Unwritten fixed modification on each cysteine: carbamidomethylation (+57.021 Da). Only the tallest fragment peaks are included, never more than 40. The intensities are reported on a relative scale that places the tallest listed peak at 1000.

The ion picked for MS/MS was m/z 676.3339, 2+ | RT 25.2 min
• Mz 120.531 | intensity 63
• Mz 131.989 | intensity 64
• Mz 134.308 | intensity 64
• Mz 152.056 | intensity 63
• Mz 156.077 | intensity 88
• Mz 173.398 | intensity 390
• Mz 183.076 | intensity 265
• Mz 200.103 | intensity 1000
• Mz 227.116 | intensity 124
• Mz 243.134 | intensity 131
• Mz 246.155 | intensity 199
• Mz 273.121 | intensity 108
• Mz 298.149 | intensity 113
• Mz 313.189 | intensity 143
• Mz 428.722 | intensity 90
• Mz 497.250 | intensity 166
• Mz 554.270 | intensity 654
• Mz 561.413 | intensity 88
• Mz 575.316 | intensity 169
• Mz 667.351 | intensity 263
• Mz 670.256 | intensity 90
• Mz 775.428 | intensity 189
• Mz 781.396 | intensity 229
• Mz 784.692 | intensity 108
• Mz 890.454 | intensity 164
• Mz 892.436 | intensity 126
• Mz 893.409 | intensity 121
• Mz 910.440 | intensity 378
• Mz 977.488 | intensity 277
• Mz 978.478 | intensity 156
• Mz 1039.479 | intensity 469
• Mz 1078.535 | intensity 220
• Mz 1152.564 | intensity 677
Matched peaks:
156.077 y1
227.116 y2
298.149 y3
497.250 y5
554.270 y6
667.351 y7
781.396 y8
910.440 y9
1039.479 y10
1152.564 y11
200.103 b2
313.189 b3
892.436 y9-H2O
893.409 y9-NH3
183.076 b2-NH3
243.134 LE internal
Top hit: AQLEENLGAQAAH
Probability correct: 99%
Modifications: none
Calculated mass: 1350.6528 Da
Error: +0.3 ppm
Share of listed intensity explained: 66%
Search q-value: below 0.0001
Protein match: L-glyceraldehyde 3-phosphate reductase (gpr1, A0A0D8FWV0)
Location: 291-303
Measured neutral mass: 1350.653 Da

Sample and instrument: Sample: Ferrimicrobium acidiphilum DSM 19497. Sample conditions: run type: fraction series; strain: DSM 19497; material: cells; fraction: basic reverse phase fraction 03. For digestion, trypsin was used. The fragmentation method was HCD, and the measurements were made on Orbitrap Fusion.